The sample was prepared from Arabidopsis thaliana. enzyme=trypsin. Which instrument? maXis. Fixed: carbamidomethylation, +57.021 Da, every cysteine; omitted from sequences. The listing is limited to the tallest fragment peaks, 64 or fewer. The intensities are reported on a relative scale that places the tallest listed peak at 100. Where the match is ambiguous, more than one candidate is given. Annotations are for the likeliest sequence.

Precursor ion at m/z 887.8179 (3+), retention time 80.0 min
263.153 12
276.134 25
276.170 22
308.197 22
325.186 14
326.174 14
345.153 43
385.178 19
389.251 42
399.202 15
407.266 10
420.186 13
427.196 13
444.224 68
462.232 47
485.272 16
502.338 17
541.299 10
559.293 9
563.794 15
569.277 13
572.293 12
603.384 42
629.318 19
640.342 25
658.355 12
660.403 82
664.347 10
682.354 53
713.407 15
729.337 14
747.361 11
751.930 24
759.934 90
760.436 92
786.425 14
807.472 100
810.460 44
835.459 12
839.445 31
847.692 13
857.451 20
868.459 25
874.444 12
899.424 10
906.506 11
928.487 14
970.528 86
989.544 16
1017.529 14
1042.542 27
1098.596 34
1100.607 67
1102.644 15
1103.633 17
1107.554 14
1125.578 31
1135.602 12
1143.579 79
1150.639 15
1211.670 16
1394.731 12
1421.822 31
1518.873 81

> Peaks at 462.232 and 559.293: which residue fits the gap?
Difference 97.061, in line with proline (P) (residue mass 97.053).

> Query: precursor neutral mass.
2660.432 Da, found by subtracting 1.00728 from the m/z and multiplying the difference by 3.

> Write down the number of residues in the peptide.
It contains 24 residues.

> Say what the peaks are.
y2 +TR 276.170
y3 +L 389.251
y4 +L 502.338
y5 +T 603.384
y6 +G 660.403
y7 +F 807.472
y8 +Y 970.528
y9 +Q 1098.596
y10 +L 1211.670
y12 +PL 1421.822
y13 +P 1518.873
y13 2+ 759.934
y14 2+ +T 810.460
y20 2+ 1100.607
b2 +FQ 276.134
b4 +SV 462.232
b5 +P 559.293
b6 +V 658.355
b7 +Q 786.425
b8 +A 857.451
b10 +GQ 1042.542
b11 +T 1143.579
b3-H2O 345.153
b4-H2O 444.224
b6-H2O 640.342
b8-H2O 839.445
b11-H2O 1125.578
internal PPL 308.197
internal PVQ 325.186
y13 2+ 13C 760.436

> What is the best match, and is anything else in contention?
FQSVPVQAGQTPPLLQYFGTLLTR
ID confidence: confident

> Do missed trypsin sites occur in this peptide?
No, none.

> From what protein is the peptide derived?
Clathrin heavy chain 1 (CHC1, Q0WNJ6), residues 414 to 437; number of other genes with the same peptide: 3.